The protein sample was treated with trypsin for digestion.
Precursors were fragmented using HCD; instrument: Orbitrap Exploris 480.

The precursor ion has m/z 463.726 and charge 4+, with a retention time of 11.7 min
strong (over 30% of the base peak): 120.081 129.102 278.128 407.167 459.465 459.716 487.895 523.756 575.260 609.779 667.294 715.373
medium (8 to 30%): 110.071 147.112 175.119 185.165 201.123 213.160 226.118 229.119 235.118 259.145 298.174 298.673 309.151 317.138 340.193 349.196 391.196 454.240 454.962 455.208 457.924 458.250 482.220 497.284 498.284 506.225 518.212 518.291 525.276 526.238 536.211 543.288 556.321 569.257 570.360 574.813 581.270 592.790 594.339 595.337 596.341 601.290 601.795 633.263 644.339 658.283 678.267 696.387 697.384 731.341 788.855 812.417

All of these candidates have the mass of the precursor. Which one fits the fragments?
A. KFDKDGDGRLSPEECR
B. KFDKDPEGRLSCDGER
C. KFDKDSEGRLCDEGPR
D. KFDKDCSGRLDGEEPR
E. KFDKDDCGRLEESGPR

A (KFDKDGDGRLSPEECR). How many b and y ions match? 16 for A, 9 for B, 9 for C, 9 for D and 9 for E.

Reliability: highly likely, 90%
Assignments: parent-NH3++++ at 459.465 | y9++ at 523.756 | y12++ at 667.294 | y11++ at 609.779 | y15+++ at 575.260 | parent-NH3++++ isotope at 459.716 | immonium F at 120.081 | y2+ at 278.128 | y13+++ at 487.895 | y3+ at 407.167 | y13++ at 731.341 | y5+ at 633.263 | y14+++ at 526.238 | y14++ at 788.855 | int(LSP) at 298.174 | y4+ at 536.211 | y5++ at 317.138 | b11-NH3++ at 601.795 | y10++ at 581.270 | y1+ at 175.119 | int(FDKD) at 506.225 | b5-NH3++ at 309.151 | b2-NH3+ at 259.145 | b3+ at 391.196 | y12-H2O++ at 658.283 | int(LS) at 201.123